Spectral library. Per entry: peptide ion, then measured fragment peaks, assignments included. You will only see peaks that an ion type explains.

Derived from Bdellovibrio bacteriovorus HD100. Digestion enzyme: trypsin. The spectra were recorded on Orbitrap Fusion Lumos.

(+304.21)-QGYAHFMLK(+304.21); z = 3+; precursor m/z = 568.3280
110.071,72 "immonium H";257.140,6 "internal HF-CO";285.134,7 "internal HF";305.214,17 "whole tag";356.172,4 "internal AHF";
431.230,54 "b5(2+)";433.274,12 "b1";451.320,79 "y1";490.294,23 "b2";504.764,16 "b6(2+)";
564.404,33 "y2";625.361,12 "a3";653.357,48 "b3";695.445,35 "y3";696.398,9 "a4";
724.395,100 "b4";833.456,5 "a5";842.513,24 "y4";861.455,9 "b5"
Confidence: highly likely